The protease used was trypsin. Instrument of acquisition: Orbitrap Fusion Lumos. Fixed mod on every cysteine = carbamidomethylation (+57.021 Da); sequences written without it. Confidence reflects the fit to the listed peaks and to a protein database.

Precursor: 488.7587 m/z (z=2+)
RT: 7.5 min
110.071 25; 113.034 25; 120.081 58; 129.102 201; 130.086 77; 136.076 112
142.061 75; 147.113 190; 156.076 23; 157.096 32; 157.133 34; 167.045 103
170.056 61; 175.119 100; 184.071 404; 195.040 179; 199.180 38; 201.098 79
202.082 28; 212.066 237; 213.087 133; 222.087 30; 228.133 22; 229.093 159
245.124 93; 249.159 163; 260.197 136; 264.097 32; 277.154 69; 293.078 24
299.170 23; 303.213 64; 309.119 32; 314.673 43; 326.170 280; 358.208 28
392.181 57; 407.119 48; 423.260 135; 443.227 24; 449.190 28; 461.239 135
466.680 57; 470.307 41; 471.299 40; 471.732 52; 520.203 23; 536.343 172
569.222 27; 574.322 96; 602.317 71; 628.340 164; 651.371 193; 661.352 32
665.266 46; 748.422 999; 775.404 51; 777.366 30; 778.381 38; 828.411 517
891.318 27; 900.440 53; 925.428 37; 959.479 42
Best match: NNPDLYLK - very high, 99%
Chemical formula: C44H69N11O14
Mass error: +0.3 ppm
Explained intensity: 47%
Cleavages seen: 6 of 7
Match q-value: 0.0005
Neutral mass: 975.503 Da
Residues the ladder does not order: none
Ion assignments:
147.113  y1+ +K
260.197  y2+ +L
423.260  y3+ +Y
536.343  y4+ +L
651.371  y5+ +D
748.422  y6+ +P
229.093  b2+ +NN
129.102  y1-H2O+
130.086  y1-NH3+
212.066  b2-NH3+
309.119  b3-NH3+
201.098  a2+
326.170  internal-PDL
392.181  internal-DLY
602.317  internal-PDLYL
136.076  imm(Y)